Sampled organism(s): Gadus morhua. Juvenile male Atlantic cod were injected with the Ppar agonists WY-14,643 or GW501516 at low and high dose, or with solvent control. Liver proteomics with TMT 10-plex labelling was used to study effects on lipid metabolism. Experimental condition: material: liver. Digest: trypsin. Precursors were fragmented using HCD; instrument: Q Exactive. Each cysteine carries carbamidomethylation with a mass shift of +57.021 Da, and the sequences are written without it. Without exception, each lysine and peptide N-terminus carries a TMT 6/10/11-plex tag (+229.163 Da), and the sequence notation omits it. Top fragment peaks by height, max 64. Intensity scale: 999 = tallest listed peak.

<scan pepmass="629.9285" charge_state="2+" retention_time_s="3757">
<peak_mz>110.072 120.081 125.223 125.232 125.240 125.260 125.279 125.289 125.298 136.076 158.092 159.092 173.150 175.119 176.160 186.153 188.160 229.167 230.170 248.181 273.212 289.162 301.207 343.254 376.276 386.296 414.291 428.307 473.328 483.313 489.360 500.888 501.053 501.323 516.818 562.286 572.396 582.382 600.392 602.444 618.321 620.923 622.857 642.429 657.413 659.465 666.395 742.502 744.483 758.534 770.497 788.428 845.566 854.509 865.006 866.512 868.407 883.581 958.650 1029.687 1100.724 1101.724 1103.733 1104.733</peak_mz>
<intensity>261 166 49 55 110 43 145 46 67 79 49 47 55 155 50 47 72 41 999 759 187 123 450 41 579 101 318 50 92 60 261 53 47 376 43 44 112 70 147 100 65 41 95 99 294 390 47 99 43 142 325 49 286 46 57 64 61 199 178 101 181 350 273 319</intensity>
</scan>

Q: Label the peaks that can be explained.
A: 376.276 -> y1, 489.360 -> y2, 602.444 -> y3, 659.465 -> y4, 758.534 -> y5, 845.566 -> y6, 958.650 -> y7, 301.207 -> b1, 414.291 -> b2, 501.323 -> b3, 600.392 -> b4, 657.413 -> b5, 770.497 -> b6, 883.581 -> b7, 483.313 -> b3-H2O, 582.382 -> b4-H2O, 273.212 -> a1, 386.296 -> a2, 473.328 -> a3, 572.396 -> a4, 742.502 -> a6, 620.923 -> precursor-H2O^2+, 230.170 -> cleaved tag

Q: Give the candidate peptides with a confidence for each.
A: ALSVGLIK
Reliability: very strong
Alternatives: -